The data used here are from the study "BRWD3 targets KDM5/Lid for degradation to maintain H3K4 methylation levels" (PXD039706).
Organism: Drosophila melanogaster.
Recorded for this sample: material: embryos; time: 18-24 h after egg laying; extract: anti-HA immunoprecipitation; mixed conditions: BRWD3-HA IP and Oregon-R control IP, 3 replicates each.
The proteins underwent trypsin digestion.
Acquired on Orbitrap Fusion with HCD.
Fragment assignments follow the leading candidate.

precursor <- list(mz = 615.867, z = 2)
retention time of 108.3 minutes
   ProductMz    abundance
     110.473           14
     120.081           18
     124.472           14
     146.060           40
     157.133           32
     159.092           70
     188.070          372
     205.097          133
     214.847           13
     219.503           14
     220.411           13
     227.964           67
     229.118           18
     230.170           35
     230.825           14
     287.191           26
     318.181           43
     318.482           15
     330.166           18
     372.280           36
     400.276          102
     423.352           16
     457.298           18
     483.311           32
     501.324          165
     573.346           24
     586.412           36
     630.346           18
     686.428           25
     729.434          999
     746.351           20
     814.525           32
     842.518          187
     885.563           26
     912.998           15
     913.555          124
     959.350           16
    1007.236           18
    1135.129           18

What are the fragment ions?
205.097 y_1 +W; 318.181 y_2 +L; 287.191 b_1 +(tmt)-G; 400.276 b_2 +I; 501.324 b_3 +T; 729.434 b_5 +ID; 842.518 b_6 +I; 913.555 b_7 +A; 483.311 b_3-H2O; 372.280 a_2; 814.525 a_6; 885.563 a_7; 229.118 int. ID; 330.166 int. TID; 159.092 Imm-W; 230.170 tag ion

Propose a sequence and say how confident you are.
#1 (tmt)-GITIDIALW 99%

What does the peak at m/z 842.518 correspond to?
Ion: b_6. m/z: 842.518. Corresponds to the first 6 residues (GITIDI), charge 1+.

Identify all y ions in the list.
y1 and y2.